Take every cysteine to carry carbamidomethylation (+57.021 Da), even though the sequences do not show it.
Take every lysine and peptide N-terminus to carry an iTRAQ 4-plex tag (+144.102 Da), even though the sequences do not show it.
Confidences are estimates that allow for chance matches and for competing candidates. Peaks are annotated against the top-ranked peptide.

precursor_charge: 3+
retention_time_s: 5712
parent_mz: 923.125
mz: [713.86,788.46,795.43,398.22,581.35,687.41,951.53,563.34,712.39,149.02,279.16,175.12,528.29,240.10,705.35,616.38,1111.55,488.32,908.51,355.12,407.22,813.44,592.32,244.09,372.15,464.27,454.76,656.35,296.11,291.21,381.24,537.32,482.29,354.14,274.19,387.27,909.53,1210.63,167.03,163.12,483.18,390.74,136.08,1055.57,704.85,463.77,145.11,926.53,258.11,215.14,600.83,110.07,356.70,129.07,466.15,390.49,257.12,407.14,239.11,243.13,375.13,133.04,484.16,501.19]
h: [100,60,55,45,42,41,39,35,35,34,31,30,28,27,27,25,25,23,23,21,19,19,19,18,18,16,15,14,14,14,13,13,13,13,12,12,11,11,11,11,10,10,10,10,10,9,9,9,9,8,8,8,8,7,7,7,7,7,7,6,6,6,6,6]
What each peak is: 175.12: y1 +R | 274.19: y2 +V | 387.27: y3 +L | 488.32: y4 +T | 616.38: y5 +Q | 687.41: y6 +A | 788.46: y7 +T | 951.53: y8 +Y | 1111.55: y9 +C | 1210.63: y10 +V | 381.24: b2 +VH | 482.29: b3 +T | 581.35: b4 +V | 712.39: b5 +M | 356.70: b5²⁺ | 813.44: b6 +T | 407.22: b6²⁺ | 926.53: b7 +L | 463.77: b7²⁺ | 1055.57: b8 +E | 528.29: b8²⁺ | 592.32: b9²⁺ +Q | 656.35: b10²⁺ +Q | 713.86: b11²⁺ +D | 464.27: b3-H2O | 563.34: b4-H2O | 795.43: b6-H2O | 398.22: b6-H2O²⁺ | 908.51: b7-H2O | 454.76: b7-H2O²⁺ | 704.85: b11-H2O²⁺ | 705.35: b11-NH3²⁺ | 215.14: internal-TL | 239.11: internal-HT | 240.10: internal-EQ-H2O | 243.13: internal-LE | 244.09: internal-QD | 257.12: internal-QQ | 258.11: internal-EQ | 372.15: internal-QQD | 375.13: internal-QDM | 501.19: internal-EQQD | 110.07: immonium H | 133.04: immonium C(cam) | 136.08: immonium Y | 145.11: intact tag
Suggested sequence: VHTVMTLEQQDMVCYTAQTLVR
Confidence: very strong
Theoretical neutral mass: 2766.3625 Da
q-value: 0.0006
Taxon: Homo sapiens

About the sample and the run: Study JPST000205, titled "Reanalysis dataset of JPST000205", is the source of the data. Source species: Homo sapiens. The sample: strain: HCT116; material: cells; health: colorectal cancer; itraq mix: metastatic clone (116, 117) vs non-metastatic parent clone (114, 115). Peptides were produced with trypsin as the protease. Acquired on LTQ Orbitrap Velos.